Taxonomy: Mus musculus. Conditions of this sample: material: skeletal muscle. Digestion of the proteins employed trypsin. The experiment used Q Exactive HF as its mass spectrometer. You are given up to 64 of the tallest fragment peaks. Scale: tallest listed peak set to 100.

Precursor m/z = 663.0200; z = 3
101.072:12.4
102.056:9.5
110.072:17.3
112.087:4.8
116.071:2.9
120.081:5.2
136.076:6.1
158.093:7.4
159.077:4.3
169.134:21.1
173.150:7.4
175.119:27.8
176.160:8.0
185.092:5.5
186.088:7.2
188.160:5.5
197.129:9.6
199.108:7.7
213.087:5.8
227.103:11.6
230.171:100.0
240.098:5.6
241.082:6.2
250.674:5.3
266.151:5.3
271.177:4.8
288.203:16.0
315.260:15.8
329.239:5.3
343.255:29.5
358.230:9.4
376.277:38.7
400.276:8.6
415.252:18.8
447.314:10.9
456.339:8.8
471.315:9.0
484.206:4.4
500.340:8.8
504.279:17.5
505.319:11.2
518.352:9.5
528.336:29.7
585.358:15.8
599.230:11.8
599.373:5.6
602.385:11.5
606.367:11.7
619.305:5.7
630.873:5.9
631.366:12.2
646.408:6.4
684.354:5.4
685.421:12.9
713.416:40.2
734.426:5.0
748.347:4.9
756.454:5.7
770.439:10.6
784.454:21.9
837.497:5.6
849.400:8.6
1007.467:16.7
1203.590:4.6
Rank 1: (tmt)-QGIGQAPVSATEDSEIR (secure, 99%)
Modified residues: a TMT 6/10/11-plex tag on the N-terminus | Chemical formula: C80[13C]4H140N23[15N]O31 | Error: +8.1 ppm | Intensity explained: 51% | Bonds covered: 13 of 16 | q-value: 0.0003 | Protein match: AarF domain-containing protein kinase 1 (Adck1, Q9D0L4) | Location: 391-407 | Taxon: Mus musculus | Precursor neutral mass: 1986.038 Da | Stretches of unproven order: P7-V8, S9-A10, S14-E15
Assignments: 230.171 intact tag, 713.416 b5, 528.336 b3, 175.119 y1, 784.454 b6, 415.252 b2, 504.279 y4, 1007.467 y9, 288.203 y2, 585.358 b4, 685.421 a5, 101.072 imm(Q), 102.056 imm(E), 358.230 b1, 500.340 a3, 849.400 y7, 158.093 y1-NH3, 619.305 y5, 756.454 a6, 748.347 y6, 271.177 y2-NH3, 112.087 imm(R-NH3), 1203.590 y11